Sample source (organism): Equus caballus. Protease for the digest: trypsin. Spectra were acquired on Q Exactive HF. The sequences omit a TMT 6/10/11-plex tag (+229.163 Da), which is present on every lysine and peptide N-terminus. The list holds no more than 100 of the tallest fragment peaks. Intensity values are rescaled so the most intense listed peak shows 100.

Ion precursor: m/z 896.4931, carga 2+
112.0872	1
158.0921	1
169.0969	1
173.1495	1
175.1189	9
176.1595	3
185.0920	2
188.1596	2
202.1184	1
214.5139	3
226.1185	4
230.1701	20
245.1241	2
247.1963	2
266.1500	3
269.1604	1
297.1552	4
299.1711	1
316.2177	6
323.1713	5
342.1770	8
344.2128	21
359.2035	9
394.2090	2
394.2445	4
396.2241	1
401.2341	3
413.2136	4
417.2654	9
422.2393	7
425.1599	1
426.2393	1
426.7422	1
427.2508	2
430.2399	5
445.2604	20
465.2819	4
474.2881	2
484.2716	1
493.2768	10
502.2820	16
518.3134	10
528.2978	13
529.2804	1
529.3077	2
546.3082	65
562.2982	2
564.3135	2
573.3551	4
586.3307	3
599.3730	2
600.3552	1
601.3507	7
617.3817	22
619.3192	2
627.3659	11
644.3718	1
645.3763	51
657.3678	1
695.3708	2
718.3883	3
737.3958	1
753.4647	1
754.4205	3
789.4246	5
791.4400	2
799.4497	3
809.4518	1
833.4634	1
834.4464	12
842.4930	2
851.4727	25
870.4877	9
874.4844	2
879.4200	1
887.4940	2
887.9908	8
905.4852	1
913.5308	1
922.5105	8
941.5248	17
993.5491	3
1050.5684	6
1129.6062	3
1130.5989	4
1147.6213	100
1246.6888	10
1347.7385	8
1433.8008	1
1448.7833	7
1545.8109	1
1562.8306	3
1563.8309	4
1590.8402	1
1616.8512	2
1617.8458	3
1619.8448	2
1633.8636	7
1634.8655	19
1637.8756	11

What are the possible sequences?
NTTVPGAAPPAGVAPSR (99%)

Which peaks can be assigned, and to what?
175.1189: y1 | 359.2035: y3 | 430.2399: y4 | 529.3077: y5 | 586.3307: y6 | 657.3678: y7 | 754.4205: y8 | 851.4727: y9 | 426.2393: y9²⁺ | 922.5105: y10 | 993.5491: y11 | 1050.5684: y12 | 1147.6213: y13 | 1246.6888: y14 | 1347.7385: y15 | 1448.7833: y16 | 344.2128: b1 | 445.2604: b2 | 546.3082: b3 | 645.3763: b4 | 799.4497: b6 | 870.4877: b7 | 941.5248: b8 | 1433.8008: b14 | 158.0921: y1-NH3 | 245.1241: y2-NH3 | 342.1770: y3-NH3 | 413.2136: y4-NH3 | 737.3958: y8-NH3 | 833.4634: y9-H2O | 834.4464: y9-NH3 | 905.4852: y10-NH3 | 1129.6062: y13-H2O | 1130.5989: y13-NH3 | 427.2508: b2-H2O | 528.2978: b3-H2O | 529.2804: b3-NH3 | 627.3659: b4-H2O | 316.2177: a1 | 417.2654: a2 | 518.3134: a3 | 617.3817: a4 | 842.4930: a7 | 913.5308: a8 | 887.4940: precursor-H2O²⁺ | 887.9908: precursor-NH3²⁺ | 169.0969: AP internal | 185.0920: PS internal | 226.1185: PGA internal | 266.1500: APP internal | 297.1552: PGAA internal | 299.1711: AGVA internal | 323.1713: PPAG internal | 394.2090: PGAAP internal | 396.2241: PAGVA internal | 422.2393: PPAGV internal | 493.2768: PPAGVA internal | 112.0872: R-NH3 immonium | 230.1701: whole tag

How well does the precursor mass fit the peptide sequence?
Taking 896.4994 as the calculated m/z, the error equals -7.0 ppm.

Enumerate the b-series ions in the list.
b1, b2, b3, b4, b6, b7, b8 and b14.

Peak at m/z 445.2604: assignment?
The peak at m/z 445.2604 is the ion b2, which here means the first 2 residues (NT), charge 1+.

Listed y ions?
y1, y3, y4, y5, y6, y7, y8, y9, y10, y11, y12, y13, y14, y15 and y16.